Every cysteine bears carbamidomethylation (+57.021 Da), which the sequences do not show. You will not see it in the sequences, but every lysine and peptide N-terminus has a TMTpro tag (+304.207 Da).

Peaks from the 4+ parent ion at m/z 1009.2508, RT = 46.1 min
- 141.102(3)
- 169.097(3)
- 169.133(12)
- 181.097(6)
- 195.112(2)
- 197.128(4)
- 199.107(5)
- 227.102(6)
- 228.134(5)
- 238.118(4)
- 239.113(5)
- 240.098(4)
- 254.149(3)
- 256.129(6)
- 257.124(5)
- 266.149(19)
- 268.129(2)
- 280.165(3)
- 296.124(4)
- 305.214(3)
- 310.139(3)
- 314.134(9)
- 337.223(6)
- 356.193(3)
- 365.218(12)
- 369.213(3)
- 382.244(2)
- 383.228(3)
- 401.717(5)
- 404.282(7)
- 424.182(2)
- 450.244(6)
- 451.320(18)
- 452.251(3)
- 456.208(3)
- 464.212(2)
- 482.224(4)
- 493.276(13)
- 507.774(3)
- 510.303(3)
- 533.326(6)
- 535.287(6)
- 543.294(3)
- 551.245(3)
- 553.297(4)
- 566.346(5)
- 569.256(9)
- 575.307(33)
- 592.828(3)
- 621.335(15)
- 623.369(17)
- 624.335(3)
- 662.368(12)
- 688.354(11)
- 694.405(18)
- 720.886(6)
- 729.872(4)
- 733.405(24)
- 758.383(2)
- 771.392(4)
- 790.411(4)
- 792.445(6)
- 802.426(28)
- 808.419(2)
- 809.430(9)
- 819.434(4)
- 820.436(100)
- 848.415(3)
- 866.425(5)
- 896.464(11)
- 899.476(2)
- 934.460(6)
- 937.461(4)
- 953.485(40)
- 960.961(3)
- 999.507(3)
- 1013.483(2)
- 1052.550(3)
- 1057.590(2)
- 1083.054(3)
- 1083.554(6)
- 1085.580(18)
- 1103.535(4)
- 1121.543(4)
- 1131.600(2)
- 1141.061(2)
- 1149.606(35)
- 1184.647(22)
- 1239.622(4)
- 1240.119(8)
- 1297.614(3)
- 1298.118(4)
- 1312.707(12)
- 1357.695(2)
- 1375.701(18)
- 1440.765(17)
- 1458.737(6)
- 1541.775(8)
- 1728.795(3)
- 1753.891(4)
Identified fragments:
451.320	y1 +K
566.346	y2 +D
623.369	y3 +G
694.405	y4 +A
809.430	y5 +D
896.464	y6 +S
953.485	y7 +G
1052.550	y8 +V
1149.606	y9 +P
575.307	y9^2+
1375.701	y11 +PE
688.354	y11^2+
1728.795	y14 +ATT(ph)
1013.483	y17^2+ +PTV
1297.614	y23^2+
404.282	b1 +V
533.326	b2 +E
662.368	b3 +E
733.405	b4 +A
820.436	b5 +S
1085.580	b8 +PPA
1184.647	b9 +V
1312.707	b10 +Q
1440.765	b11 +Q
1753.891	b14 +PTD
1131.600	y9-H2O
1357.695	y11-H2O
1458.737	y12-H3PO4
729.872	y12-H3PO4^2+
802.426	b5-H2O
899.476	b6-H2O
792.445	a5
1057.590	a8
141.102	PA-CO internal
169.097	PA internal
169.133	PV-CO internal
181.097	PT-H2O internal
195.112	PP internal
197.128	PV internal
199.107	PT internal
227.102	PE internal
228.134	VQ internal
238.118	ASP-H2O internal
254.149	PVG internal
256.129	ASP internal
257.124	QQ internal
266.149	PPA internal
296.124	PTD-H2O internal
314.134	PTD internal
356.193	VQQ internal
365.218	PPAV internal
369.213	PTVA internal
456.208	PVGSD internal
482.224	PTDPA internal
493.276	PPAVQ internal
553.297	PASPTV internal
569.256	PTDPAS internal
621.335	PPAVQQ internal
305.214	tag ion
1298.118	y23^2+ isotope
Sequence: VEEASPPAVQQPTDPASPTVATT(ph)PEPVGSDAGDK
Confidence in the match: strong, 95%
Mods: phosphorylation on T23; Monoisotopic mass: 4032.9702 Da; Share of listed intensity explained: 81%; Protein: DNA (cytosine-5)-methyltransferase 3A (DNMT3A, Q9Y6K1); Location: 239-272; Measured neutral mass: 4032.974 Da; Order taken from the database: P6-A8, P12-D14, P15-S17, P18-V20, A21-T23, P24-E25

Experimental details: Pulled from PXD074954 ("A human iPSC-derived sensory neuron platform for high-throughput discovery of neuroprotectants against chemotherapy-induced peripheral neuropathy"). This sample is of Homo sapiens origin. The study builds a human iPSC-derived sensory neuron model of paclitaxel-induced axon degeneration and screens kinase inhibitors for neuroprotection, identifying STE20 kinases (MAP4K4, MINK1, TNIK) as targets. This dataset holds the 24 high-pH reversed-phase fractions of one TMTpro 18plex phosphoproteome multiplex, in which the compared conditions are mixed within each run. The protease used was trypsin. Mass spectrometer: Orbitrap Ascend. Fragmentation method: HCD.